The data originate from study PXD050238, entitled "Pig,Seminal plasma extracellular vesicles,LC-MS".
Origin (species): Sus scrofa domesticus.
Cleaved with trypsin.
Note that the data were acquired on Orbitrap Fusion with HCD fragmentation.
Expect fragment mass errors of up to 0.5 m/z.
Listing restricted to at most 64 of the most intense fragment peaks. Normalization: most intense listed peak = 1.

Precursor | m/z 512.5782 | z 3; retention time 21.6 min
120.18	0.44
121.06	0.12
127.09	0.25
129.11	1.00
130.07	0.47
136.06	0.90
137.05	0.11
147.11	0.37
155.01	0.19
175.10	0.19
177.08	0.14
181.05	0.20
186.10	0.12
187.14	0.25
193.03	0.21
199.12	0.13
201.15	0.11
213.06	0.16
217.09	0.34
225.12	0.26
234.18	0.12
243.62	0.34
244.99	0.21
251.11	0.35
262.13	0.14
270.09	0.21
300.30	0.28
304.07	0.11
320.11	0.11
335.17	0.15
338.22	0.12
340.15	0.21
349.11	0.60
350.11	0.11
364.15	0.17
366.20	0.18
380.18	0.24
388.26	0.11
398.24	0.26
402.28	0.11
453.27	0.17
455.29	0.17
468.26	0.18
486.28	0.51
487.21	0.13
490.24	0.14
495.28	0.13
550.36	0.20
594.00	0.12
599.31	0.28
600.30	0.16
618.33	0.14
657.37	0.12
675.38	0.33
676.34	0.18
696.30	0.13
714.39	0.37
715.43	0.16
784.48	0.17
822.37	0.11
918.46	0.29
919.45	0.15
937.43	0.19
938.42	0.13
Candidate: KGPN[+0.9840]GYGFN[+0.9840]LHSDK [0.95]
Molecular formula: C68H98N18O23
Precursor mass error: +4.9 ppm
Backbone bonds with an ion: 11 of 13
Measured neutral mass: 1534.713 Da
Labelled peaks: 120.18 immonium F | 129.11 y1-H2O | 136.06 immonium Y | 147.11 y1 | 175.10 y3²⁺ | 186.10 b2 | 243.62 y4²⁺ | 262.13 y2 | 300.30 y5²⁺ | 338.22 b7²⁺ | 349.11 y3 | 350.11 y3 M+1 | 380.18 b4-H2O or y10³⁺ | 398.24 b4 | 455.29 b5 | 468.26 y4-H2O | 486.28 y4 | 487.21 y4 M+1 | 599.31 y5 | 618.33 b6 | 657.37 b7-H2O | 675.38 b7 | 676.34 b7 M+1 | 714.39 y6 | 715.43 y6 M+1 | 822.37 b8 | 918.46 y8 | 937.43 b9 | 938.42 b9 M+1